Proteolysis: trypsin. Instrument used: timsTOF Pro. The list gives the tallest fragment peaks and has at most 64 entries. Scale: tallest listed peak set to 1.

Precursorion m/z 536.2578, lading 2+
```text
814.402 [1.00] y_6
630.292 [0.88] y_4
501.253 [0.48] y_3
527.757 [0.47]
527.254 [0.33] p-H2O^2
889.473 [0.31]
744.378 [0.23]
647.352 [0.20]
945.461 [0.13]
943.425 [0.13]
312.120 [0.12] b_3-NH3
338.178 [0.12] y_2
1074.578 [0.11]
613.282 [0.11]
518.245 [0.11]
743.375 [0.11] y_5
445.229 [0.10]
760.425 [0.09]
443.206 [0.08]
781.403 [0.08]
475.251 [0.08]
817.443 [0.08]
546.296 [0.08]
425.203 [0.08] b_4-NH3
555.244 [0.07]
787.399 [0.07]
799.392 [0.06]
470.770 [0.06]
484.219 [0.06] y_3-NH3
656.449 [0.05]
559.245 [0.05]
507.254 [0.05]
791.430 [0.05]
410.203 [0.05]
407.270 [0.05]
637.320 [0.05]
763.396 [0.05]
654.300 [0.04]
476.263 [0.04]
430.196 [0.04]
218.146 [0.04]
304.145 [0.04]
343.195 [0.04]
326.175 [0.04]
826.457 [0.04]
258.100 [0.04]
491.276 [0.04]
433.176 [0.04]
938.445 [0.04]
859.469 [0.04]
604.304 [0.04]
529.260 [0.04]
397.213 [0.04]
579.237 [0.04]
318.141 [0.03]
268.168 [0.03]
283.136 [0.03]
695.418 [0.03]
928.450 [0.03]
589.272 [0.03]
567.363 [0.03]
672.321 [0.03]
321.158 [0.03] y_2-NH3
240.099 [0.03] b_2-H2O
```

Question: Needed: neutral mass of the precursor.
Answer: Neutral mass = 2 × (m/z − 1.00728) = 1070.501 Da.

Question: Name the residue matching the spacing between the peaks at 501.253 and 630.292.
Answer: The gap is 129.039, which matches glutamate (E), residue mass 129.043.

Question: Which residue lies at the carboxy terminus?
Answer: It is arginine (R).

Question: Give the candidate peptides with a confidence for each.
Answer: QEALEYYR (0.99)

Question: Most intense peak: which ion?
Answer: At m/z 814.402 the ion is y_6, which denotes the last 6 residues (ALEYYR), charge 1+.

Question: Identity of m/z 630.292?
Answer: The peak at m/z 630.292 is assigned to y_4, which represents the last 4 residues (EYYR), charge 1+.

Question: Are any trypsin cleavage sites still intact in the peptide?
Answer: No site was missed.

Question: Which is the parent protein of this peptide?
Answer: Uncharacterized protein (BKM63_18370, A0A1J7CGZ4), residues 75 to 82; number of other genes with the same peptide: 1.